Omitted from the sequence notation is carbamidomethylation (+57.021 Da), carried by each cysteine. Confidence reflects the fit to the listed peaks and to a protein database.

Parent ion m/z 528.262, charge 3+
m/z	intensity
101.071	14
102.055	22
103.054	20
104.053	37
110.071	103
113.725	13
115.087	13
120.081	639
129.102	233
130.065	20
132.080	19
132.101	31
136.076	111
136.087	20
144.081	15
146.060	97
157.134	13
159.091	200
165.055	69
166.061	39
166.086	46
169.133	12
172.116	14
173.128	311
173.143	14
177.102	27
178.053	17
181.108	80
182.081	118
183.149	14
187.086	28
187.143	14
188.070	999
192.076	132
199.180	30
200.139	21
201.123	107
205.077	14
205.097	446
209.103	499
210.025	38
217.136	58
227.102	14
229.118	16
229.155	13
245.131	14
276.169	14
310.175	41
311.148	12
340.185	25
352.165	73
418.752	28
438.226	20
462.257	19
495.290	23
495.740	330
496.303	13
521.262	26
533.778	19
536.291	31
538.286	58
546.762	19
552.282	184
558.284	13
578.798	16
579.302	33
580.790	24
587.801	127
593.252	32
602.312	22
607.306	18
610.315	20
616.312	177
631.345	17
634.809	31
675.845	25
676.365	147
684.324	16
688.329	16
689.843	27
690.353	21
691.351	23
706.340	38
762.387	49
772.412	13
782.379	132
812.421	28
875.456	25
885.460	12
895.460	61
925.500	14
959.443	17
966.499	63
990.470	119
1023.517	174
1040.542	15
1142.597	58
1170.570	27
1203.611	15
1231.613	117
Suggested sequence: AHPRPTSQDLAGFW [0.99]
Calculated monoisotopic mass: 1581.7688 Da
Bonds covered: 8 of 13
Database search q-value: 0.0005
From protein: Disks large-associated protein 1 (DLGAP1, O14490)
Protein positions: 861-874
Observed mass: 1581.764 Da
Peak assignments: 101.071 [imm Q], 110.071 [imm H], 120.081 [imm F], 159.091 [imm W], 181.108 [a2], 187.086 [y1-H2O], 201.123 [DL-CO internal], 205.097 [y1], 209.103 [b2], 229.118 [DL internal], 352.165 [y2], 438.226 [b8++], 462.257 [b4], 495.740 [b9++], 552.282 [b10++], 578.798 [b11-H2O++], 587.801 [b11++], 607.306 [b12-H2O++], 616.312 [b12++], 689.843 [b13++], 990.470 [b9], 1231.613 [b12]

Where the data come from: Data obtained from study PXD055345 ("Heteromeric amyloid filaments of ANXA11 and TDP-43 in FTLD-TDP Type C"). Sample organism: Homo sapiens. Sample details: material: prefrontal cortex, sarkosyl-insoluble filament extract; clinical group: FTLD-TDP type C; extract: sarkosyl-insoluble, chymotrypsin digest; fraction: 1. Digestion: chymotrypsin. Tandem mass spectra were obtained on Q Exactive Plus by means of HCD fragmentation.